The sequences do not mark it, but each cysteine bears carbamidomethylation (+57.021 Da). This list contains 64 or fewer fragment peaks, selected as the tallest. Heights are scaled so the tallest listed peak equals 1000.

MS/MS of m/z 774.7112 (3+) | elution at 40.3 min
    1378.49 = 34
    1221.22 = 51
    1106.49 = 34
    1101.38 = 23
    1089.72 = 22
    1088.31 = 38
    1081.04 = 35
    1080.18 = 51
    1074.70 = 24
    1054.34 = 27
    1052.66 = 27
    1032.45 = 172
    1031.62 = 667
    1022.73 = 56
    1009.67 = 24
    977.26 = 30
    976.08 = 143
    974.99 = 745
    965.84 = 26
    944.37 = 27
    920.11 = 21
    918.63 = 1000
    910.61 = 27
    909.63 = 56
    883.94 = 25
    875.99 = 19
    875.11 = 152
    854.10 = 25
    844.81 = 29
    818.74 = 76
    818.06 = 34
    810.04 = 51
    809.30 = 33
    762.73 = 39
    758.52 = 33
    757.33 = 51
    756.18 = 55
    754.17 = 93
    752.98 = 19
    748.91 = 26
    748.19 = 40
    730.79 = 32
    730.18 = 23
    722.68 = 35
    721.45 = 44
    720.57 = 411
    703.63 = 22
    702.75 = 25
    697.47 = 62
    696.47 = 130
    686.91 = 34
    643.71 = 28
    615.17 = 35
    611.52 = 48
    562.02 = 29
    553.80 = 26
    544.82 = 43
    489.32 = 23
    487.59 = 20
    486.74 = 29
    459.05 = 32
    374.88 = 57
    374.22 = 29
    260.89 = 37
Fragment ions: b3 (374.22), y10 2+ (611.52), y12 2+ (696.47), y19 3+ (720.57), y13 2+ (754.17), y15 2+ (875.11), y16 2+ (918.63), y17 2+ (974.99), y18 2+ (1031.62), y9 (1106.49)
Peptide candidates:
  YPIISIEDGLDENDWEGTKK (confidence 0.99)
PTMs: none
Elemental formula: C103H156N24O37
Precursor mass error: +2.3 ppm
Matched intensity: 61%
Bonds covered: 9 of 19
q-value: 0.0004
From protein: Enolase (eno, A0A2T5IN80)
Measured neutral mass: 2321.112 Da

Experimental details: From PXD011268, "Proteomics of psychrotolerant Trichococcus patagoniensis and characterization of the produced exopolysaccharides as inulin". Origin (species): Trichococcus patagoniensis. Experimental condition: strain: DSM 18806T; material: cells; treatment: growth at 0 °C; extract: French press lysate, in-gel tryptic digest; fraction: gel slice b. Enzyme: trypsin. Instrument: LTQ Orbitrap (fragmentation by CID). Fragment masses are of low resolution, good to about 0.5 m/z.